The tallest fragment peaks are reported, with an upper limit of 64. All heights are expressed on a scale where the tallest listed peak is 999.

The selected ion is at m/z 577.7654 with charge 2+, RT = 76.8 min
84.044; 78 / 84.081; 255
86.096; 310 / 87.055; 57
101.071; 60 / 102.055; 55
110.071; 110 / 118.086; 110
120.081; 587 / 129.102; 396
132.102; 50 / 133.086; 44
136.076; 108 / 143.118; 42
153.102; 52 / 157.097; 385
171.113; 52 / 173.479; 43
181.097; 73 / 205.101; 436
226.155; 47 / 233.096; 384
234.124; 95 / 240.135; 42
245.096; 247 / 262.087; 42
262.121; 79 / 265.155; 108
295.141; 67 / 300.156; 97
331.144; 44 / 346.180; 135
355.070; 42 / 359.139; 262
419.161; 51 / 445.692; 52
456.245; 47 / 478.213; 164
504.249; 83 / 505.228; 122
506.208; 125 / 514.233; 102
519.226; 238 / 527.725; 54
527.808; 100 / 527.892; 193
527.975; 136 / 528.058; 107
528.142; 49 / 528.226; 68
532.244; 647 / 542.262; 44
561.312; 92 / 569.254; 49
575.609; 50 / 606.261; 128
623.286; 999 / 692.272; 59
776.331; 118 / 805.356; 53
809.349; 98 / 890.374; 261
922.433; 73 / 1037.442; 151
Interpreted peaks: 118.09 is y1 +V | 265.16 is y2 +F | 623.29 is y5 +PM(ox)N | 809.35 is y7 +GE | 922.43 is y8 +I | 233.10 is b2 +TM | 346.18 is b3 +I | 532.24 is b5 +GE | 776.33 is b7 +PM(ox) | 890.37 is b8 +N | 1037.44 is b9 +F | 606.26 is y5-NH3 | 514.23 is b5-H2O | 205.10 is a2 | 504.25 is a5 | 569.25 is prec-NH3^2 | 143.12 is IG-CO internal | 171.11 is IG internal | 234.12 is NF-CO internal | 245.10 is PM(ox) internal | 262.09 is M(ox)N internal | 262.12 is NF internal | 300.16 is IGE internal | 359.14 is PM(ox)N internal | 506.21 is PM(ox)NF internal | 84.04 is immonium E-H2O | 86.10 is immonium L/I | 87.06 is immonium N | 102.06 is immonium E | 120.08 is immonium F
What it could be:
#1 TMIGEPM(ox)NFV (confidence 99%)
Calculated mass: 1153.5148 Da
Intensity explained: 63%
Protein: CDC42 small effector protein 1 (CDC42SE1, Q9NRR8)
Position in protein: 28-37
Measured neutral mass: 1153.516 Da
Order not fixed by the main ion series: T1-M2, G4-E5, P6-M7

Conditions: The sample material stems from Homo sapiens. The workflow contained no protease digestion step. Measured on Orbitrap Fusion (HCD).